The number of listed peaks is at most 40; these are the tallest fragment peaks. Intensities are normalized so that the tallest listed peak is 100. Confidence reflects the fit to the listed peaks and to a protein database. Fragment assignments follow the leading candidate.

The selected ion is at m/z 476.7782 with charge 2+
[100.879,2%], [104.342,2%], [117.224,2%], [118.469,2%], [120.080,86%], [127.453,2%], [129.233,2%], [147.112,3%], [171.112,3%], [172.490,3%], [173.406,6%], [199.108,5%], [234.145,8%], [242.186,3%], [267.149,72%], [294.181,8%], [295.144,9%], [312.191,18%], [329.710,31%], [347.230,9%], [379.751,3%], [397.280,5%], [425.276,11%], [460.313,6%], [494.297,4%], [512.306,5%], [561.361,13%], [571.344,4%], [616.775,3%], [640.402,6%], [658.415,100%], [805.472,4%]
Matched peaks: 120.08 = imm. F | 147.11 = y1 | 171.11 = int. PT-CO | 199.11 = int. PT | 234.15 = y2 | 267.15 = a2 | 294.18 = int. PTL-H2O | 295.14 = b2 | 312.19 = int. PTL | 329.71 = y6 2+ | 347.23 = y3 | 425.28 = int. PTLL | 460.31 = y4 | 512.31 = int. PTLLS | 561.36 = y5 | 640.40 = y6-H2O | 658.42 = y6
Potential peptides:
* FFPTLLSK (0.99)
Mods: none | Molecular formula: C48H73N9O11 | Calculated mass: 951.5430 Da | Precursor error: -1.2 ppm | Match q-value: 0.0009 | Source protein: Antiseptic resistance protein (qacA4, A0A0D8FQL6)

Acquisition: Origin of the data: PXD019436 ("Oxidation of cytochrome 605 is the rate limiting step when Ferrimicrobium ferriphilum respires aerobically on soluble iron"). The sample comes from Ferrimicrobium acidiphilum DSM 19497. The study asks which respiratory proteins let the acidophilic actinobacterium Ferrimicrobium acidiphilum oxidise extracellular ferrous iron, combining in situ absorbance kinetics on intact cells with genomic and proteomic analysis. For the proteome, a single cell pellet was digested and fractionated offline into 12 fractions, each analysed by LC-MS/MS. The sample: strain: DSM 19497; material: cells. Peptides were generated by digestion with trypsin. Spectra were recorded on Orbitrap Fusion using HCD fragmentation.